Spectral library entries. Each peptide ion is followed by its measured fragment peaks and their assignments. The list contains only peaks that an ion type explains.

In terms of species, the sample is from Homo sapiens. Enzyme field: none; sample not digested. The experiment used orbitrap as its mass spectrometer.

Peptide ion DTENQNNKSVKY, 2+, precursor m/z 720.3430
  (102.055, 156) (imm. E)
  (136.075, 87) (imm. Y)
  (182.082, 76) (y(1))
  (189.086, 190) (a(2))
  (199.071, 244) (b(2)-H2O)
  (217.081, 149) (b(2))
  (310.176, 458) (y(2))
  (328.113, 116) (b(3)-H2O)
  (496.278, 94) (y(4))
  (624.373, 96) (y(5))
  (852.457, 192) (y(7))
  (980.511, 107) (y(8))
  (1013.431, 155) (b(9)-H2O)
  (1112.505, 267) (b(10)-H2O)
  (1130.498, 121) (b(10))
  (1439.673, 999) (parent)
Probability: 0.99

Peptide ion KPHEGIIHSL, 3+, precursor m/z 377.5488
  (84.045, 49) (imm. E-H2O)
  (84.081, 999) (imm. K-NH3)
  (86.097, 400) (imm. L/I)
  (102.055, 103) (imm. E)
  (110.071, 907) (imm. H)
  (132.102, 96) (y(1))
  (173.597, 38) (b(3)-NH3²⁺)
  (201.123, 16) (y(2)-H2O)
  (207.123, 40) (int(PH-CO))
  (209.128, 59) (b(2)-NH3)
  (219.134, 108) (y(2))
  (225.100, 51) (int(HS))
  (226.155, 85) (b(2))
  (235.119, 226) (int(PH))
  (235.143, 37) (y(4)²⁺)
  (251.150, 90) (int(IH))
  (267.109, 31) (int(HE))
  (338.182, 113) (y(3)-H2O)
  (345.204, 28) (b(3)-H2O)
  (346.190, 16) (b(3)-NH3)
  (356.193, 122) (y(3))
  (363.212, 30) (b(3))
  (364.158, 31) (int(PHE))
  (421.253, 20) (int(GIIH))
  (437.216, 42) (int(HEGI))
  (451.267, 56) (y(4)-H2O)
  (469.276, 38) (y(4))
  (532.256, 19) (b(5)-NH3)
  (534.267, 73) (int(PHEGI))
  (645.336, 97) (b(6)-NH3)
  (647.349, 91) (int(PHEGII))
  (750.416, 67) (y(7)-H2O)
  (758.423, 62) (b(7)-NH3)
  (768.424, 36) (y(7))
  (887.473, 100) (y(8)-H2O)
  (905.482, 72) (y(8))
  (984.523, 73) (y(9)-H2O)
  (1002.538, 84) (y(9))
  (1130.630, 173) (parent)
Probability: 0.99

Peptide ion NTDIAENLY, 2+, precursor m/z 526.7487
  (74.060, 61) (imm. T)
  (84.045, 40) (imm. E-H2O)
  (86.097, 849) (imm. L/I)
  (87.056, 114) (a(1))
  (88.040, 38) (imm. D)
  (102.055, 41) (imm. E)
  (136.076, 999) (imm. Y)
  (182.081, 594) (y(1))
  (188.103, 50) (a(2))
  (199.071, 25) (b(2)-NH3)
  (200.138, 54) (int(NL-CO))
  (201.087, 24) (int(AE))
  (201.123, 22) (int(DI-CO))
  (216.098, 188) (b(2))
  (228.134, 33) (int(NL))
  (229.118, 46) (int(DI))
  (295.164, 58) (y(2))
  (313.112, 43) (b(3)-H2O)
  (315.130, 73) (int(AEN))
  (331.125, 171) (b(3))
  (416.213, 25) (a(4))
  (426.197, 19) (b(4)-H2O)
  (444.210, 84) (b(4))
  (497.234, 23) (b(5)-H2O)
  (498.218, 24) (b(5)-NH3)
  (515.245, 81) (b(5))
  (626.276, 28) (b(6)-H2O)
  (627.259, 21) (b(6)-NH3)
  (644.291, 30) (b(6))
  (740.316, 20) (b(7)-H2O)
  (741.309, 27) (b(7)-NH3)
  (758.329, 27) (b(7))
Probability: 0.99

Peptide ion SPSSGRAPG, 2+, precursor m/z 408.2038
  (60.044, 121) (a(1))
  (70.066, 781) (imm. P)
  (147.076, 27) (int(SS-CO))
  (157.097, 528) (a(2))
  (173.092, 91) (y(2))
  (175.071, 11) (int(SS))
  (185.092, 325) (b(2))
  (254.113, 38) (b(3)-H2O)
  (272.123, 32) (b(3))
  (307.157, 11) (y(7)-H2O²⁺)
  (388.192, 28) (int(SSGR))
  (400.229, 12) (y(4))
  (457.252, 168) (y(5))
  (544.283, 395) (y(6))
  (613.304, 90) (y(7)-H2O)
  (631.312, 999) (y(7))
  (643.314, 12) (b(7))
  (710.358, 61) (y(8)-H2O)
  (728.367, 593) (y(8))
  (815.404, 162) (parent)
Probability: 0.98

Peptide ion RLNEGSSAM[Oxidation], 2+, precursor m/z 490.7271
  (86.097, 68) (imm. L/I)
  (102.055, 33) (imm. E)
  (112.087, 20) (imm. R-NH3)
  (166.053, 999) (y(1))
  (173.092, 108) (y(2)-CH4SO)
  (237.090, 185) (y(2))
  (285.653, 17) (b(5)²⁺)
  (384.233, 19) (b(3))
  (485.281, 27) (a(4))
  (513.278, 103) (b(4))
  (570.295, 104) (b(5))
  (629.336, 50) (a(6))
  (639.320, 43) (b(6)-H2O)
  (657.329, 136) (b(6))
  (716.364, 148) (a(7))
  (726.346, 137) (b(7)-H2O)
  (744.363, 275) (b(7))
  (787.402, 575) (a(8))
  (797.388, 35) (b(8)-H2O)
  (815.398, 441) (b(8))
Probability: 0.99

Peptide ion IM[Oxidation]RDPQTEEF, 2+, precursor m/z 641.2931
  (101.072, 61) (imm. Q)
  (102.055, 387) (imm. E)
  (120.081, 719) (imm. F)
  (166.086, 745) (y(1))
  (203.104, 69) (int(TE-CO))
  (213.086, 88) (int(DP))
  (226.119, 74) (int(PQ))
  (231.097, 240) (int(TE))
  (241.081, 64) (int(EE-H2O))
  (259.092, 129) (int(EE))
  (277.118, 999) (y(2)-H2O)
  (295.129, 65) (y(2))
  (360.141, 112) (int(TEE))
  (379.187, 159) (b(6)²⁺)
  (417.229, 82) (b(3))
  (468.259, 265) (b(4)-CH4SO)
  (485.225, 83) (b(8)-H2O²⁺)
  (485.724, 122) (b(8)-NH3²⁺)
  (532.254, 489) (b(4))
  (693.364, 424) (b(6)-CH4SO)
  (729.373, 74) (a(6))
  (757.362, 802) (b(6))
  (840.413, 494) (b(7)-H2O)
  (841.394, 74) (b(7)-NH3)
  (858.409, 468) (b(7))
  (923.456, 471) (b(8)-CH4SO)
  (987.458, 782) (b(8))
  (1052.508, 124) (b(9)-CH4SO)
  (1116.503, 380) (b(9))
Probability: 0.99